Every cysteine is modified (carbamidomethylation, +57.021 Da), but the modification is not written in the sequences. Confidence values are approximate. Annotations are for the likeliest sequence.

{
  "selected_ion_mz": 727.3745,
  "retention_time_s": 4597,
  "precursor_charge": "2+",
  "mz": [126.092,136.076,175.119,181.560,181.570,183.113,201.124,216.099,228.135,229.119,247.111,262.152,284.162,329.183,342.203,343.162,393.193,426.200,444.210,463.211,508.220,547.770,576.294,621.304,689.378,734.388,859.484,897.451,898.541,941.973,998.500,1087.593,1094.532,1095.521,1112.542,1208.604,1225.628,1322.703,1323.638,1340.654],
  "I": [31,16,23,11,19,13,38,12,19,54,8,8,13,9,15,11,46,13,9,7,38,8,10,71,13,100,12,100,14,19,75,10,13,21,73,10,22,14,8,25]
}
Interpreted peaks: 175.12 is y1+ | 262.15 is y2+ | 393.19 is y3+ | 508.22 is y4+ | 621.30 is y5+ | 734.39 is y6+ | 897.45 is y7+ | 998.50 is y8+ | 1112.54 is y9+ | 1225.63 is y10+ | 1340.65 is y11+ | 229.12 is b2+ | 342.20 is b3+ | 1094.53 is y9-H2O+ | 1095.52 is y9-NH3+ | 547.77 is y9-H2O++ | 1208.60 is y10-NH3+ | 1323.64 is y11-NH3+ | 201.12 is a2+ | 216.10 is internal NT | 228.14 is internal LN | 329.18 is internal LNT | 343.16 is internal DLN | 444.21 is internal DLNT | 136.08 is imm(Y)
Peptide: IDLNTYIIDMSR, 99%
Modified residues: none | Molecular formula: C63H104N16O21S | Monoisotopic mass: 1452.7283 Da | Mass error: +4.2 ppm | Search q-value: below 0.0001 | Protein match: Importin subunit beta-2 (KAP104, P38217) | Position in protein: 770-781 | Species: Saccharomyces cerevisiae | Order not shown by the fragments: none

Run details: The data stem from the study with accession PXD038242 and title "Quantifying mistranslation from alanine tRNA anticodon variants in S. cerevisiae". Material from Saccharomyces cerevisiae was analysed. The sample was digested using trypsin. Spectra were acquired by HCD fragmentation; the instrument was Orbitrap Eclipse.